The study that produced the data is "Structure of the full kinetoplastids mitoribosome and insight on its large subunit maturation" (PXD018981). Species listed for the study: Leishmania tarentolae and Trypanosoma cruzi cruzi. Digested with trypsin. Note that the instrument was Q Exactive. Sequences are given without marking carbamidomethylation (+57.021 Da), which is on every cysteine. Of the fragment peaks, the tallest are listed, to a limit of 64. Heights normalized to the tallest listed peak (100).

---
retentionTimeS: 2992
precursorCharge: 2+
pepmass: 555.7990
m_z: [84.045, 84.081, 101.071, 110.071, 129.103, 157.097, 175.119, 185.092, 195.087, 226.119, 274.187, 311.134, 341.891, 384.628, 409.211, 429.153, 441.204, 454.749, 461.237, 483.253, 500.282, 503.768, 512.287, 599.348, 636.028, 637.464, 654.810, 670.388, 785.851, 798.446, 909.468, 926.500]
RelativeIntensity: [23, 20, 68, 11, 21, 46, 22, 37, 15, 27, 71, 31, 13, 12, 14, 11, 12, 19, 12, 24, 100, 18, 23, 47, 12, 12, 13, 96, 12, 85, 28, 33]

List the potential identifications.
1) SPQQAVPEVR	high

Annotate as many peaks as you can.
Imm-E-H2O = 84.045, Imm-Q = 101.071, a2 = 157.097, y1 = 175.119, b2 = 185.092, internal PQ = 226.119, y2 = 274.187, b4 = 441.204, y8-H2O 2+ = 454.749, y4-NH3 = 483.253, y4 = 500.282, y9-NH3 2+ = 503.768, y9 2+ = 512.287, y5 = 599.348, y6 = 670.388, y7 = 798.446, y8-NH3 = 909.468, y8 = 926.500

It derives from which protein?
Trans-sialidase (C3747_268g35, A0A2V2VFM9, Trypanosoma cruzi), residues 268 to 277 (other genes whose proteins hold it: 2).